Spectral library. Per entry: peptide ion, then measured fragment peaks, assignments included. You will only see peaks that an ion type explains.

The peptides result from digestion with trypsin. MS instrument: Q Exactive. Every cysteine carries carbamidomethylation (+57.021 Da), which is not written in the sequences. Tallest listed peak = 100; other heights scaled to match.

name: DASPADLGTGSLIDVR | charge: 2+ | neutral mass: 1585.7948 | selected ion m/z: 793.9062
141.102(12.5) [internal PA-CO]
157.097(14.5) [internal SP-CO]
159.076(12.0) [a2]
169.097(10.9) [internal PA]
171.112(8.7) [internal LG]
175.118(42.8) [y1]
185.092(7.6) [internal SP]
187.071(14.0) [b2]
229.117(9.7) [internal DL]
274.103(13.3) [b3]
274.186(100.0) [y2]
284.124(84.6) [internal PAD]
371.157(9.8) [b4]
648.352(13.9) [y13-H2O^2+]
759.439(15.3) [y7]
860.482(36.3) [y8]
917.507(94.2) [y9]
1030.591(31.7) [y10]
1145.616(13.6) [y11]
1216.656(14.7) [y12]
1313.711(14.9) [y13]
Confidence: 99%